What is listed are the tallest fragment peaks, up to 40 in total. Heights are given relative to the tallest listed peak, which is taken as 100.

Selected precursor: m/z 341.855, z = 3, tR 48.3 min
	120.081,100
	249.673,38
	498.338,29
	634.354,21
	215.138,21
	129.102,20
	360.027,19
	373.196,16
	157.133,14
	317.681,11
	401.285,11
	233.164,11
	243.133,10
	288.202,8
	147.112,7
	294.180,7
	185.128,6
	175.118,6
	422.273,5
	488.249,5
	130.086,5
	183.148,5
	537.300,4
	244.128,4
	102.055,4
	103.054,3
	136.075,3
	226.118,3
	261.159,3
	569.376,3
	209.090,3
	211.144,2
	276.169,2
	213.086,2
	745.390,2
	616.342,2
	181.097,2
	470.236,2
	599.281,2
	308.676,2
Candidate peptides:
- FLEPDKFK (near certain)
Calculated monoisotopic mass: 1022.5437 Da; Bonds covered: 6 of 7; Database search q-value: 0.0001
What each peak is: 102.055 Imm-E | 120.081 Imm-F | 129.102 y1-H2O | 130.086 y1-NH3 | 147.112 y1 | 213.086 int(PD) | 215.138 int(LE-CO) | 233.164 a2 | 243.133 int(LE) | 244.128 int(DK) | 261.159 b2 | 276.169 y2-H2O | 294.180 y2 | 308.676 y5-H2O 2+ | 317.681 y5 2+ | 373.196 y6-H2O 2+ | 422.273 y3 | 488.249 int(PDKF) | 537.300 y4 | 616.342 y5-H2O | 634.354 y5 | 745.390 y6-H2O

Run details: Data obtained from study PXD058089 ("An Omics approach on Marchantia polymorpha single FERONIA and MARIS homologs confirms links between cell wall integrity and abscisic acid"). Source organism: Marchantia polymorpha. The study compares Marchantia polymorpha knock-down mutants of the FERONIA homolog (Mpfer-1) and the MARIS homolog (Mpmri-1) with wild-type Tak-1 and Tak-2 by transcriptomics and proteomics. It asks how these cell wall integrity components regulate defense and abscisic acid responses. The sample: run type: fraction series; material: thallus with rhizoids; pooled conditions: Tak-1, Tak-2, Mpfer-1, Mpmri-1; extract: strong cation exchange fractionation; fraction: SCX fraction 8. The protease used was trypsin. Instrument: Q Exactive Plus, HCD.